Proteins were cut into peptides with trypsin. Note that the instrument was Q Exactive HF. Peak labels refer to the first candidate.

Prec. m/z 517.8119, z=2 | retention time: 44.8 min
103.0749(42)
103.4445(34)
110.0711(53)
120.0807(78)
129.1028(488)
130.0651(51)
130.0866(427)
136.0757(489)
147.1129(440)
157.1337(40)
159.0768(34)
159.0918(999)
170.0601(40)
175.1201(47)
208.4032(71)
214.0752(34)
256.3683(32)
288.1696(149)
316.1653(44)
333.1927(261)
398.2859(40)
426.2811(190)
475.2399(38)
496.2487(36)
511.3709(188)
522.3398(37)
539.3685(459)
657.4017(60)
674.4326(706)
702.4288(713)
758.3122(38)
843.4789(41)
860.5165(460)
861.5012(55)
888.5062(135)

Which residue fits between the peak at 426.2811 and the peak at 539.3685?
Spacing 113.0874 -> leucine or isoleucine (L/I), residue mass 113.0841.

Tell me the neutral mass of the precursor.
Mass (neutral) 1033.609 Da, computed as (m/z − 1.00728) × 2.

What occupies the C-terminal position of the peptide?
Residue: lysine (K).

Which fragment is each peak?
y1+ = 147.1129 | y2+ = 333.1927 | y3+ = 496.2487 | b4+ = 426.2811 | b5+ = 539.3685 | b6+ = 702.4288 | b7+ = 888.5062 | y1-H2O+ = 129.1028 | y1-NH3+ = 130.0866 | y2-NH3+ = 316.1653 | b5-NH3+ = 522.3398 | a4+ = 398.2859 | a5+ = 511.3709 | a6+ = 674.4326 | a7+ = 860.5165 | immonium Y = 136.0757 | immonium W = 159.0918

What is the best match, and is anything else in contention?
RLGVLYWK
ID confidence: almost certain, 98%

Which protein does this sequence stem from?
Acireductone dioxygenase (ADI1, Q9BV57), residues 33 to 40.

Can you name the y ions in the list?
y1, y2 and y3.

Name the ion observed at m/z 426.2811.
m/z 426.2811: b4+, the first 4 residues (RLGV), charge 1+.

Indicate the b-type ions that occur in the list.
b4, b5, b6 and b7.